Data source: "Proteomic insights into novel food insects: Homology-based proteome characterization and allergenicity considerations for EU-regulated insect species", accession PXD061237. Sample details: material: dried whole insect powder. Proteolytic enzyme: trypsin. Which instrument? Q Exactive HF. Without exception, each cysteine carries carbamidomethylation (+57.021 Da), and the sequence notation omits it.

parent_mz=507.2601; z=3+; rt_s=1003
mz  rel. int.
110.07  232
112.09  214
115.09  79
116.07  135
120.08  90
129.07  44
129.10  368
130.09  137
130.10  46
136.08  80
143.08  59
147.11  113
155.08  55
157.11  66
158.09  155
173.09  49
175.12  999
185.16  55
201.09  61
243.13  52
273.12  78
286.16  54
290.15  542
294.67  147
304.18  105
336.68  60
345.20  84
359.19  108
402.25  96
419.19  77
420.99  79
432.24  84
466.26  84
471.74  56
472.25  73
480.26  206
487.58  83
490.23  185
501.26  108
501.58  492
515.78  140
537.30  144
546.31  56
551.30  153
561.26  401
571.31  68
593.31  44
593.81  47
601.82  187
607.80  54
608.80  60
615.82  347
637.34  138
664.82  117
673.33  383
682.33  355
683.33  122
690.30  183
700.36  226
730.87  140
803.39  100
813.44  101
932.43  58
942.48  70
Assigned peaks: [(175.12, "y1"), (290.15, "y2"), (419.19, "y3"), (490.23, "y4"), (561.26, "y5"), (690.30, "y6"), (803.39, "y7"), (932.43, "y8"), (608.80, "y10++"), (682.33, "y11++"), (304.18, "b2"), (432.24, "b3"), (294.67, "b4++"), (359.19, "b5++"), (480.26, "b7++"), (515.78, "b8++"), (551.30, "b9++"), (615.82, "b10++"), (673.33, "b11++"), (157.11, "y1-H2O"), (158.09, "y1-NH3"), (273.12, "y2-NH3"), (571.31, "b4-NH3"), (286.16, "b4-NH3++"), (700.36, "b5-NH3"), (813.44, "b6-NH3"), (942.48, "b7-NH3"), (471.74, "b7-NH3++"), (664.82, "b11-NH3++"), (501.26, "p-H2O+++"), (501.58, "p-NH3+++"), (115.09, "internal-AA-CO"), (143.08, "internal-AA"), (173.09, "internal-EA-CO"), (201.09, "internal-EA"), (243.13, "internal-EL"), (112.09, "R-NH3 immonium"), (120.08, "F immonium")]
Peptide matches:
1. RFQRELEAAEDR (confidence 99%)
Modified residues: none
Formula: C63H102N22O22
Precursor error: +3.0 ppm
Matched intensity: 71%
Bond coverage: 11 of 11
Neutral mass: 1518.758 Da
Order not shown by the fragments: none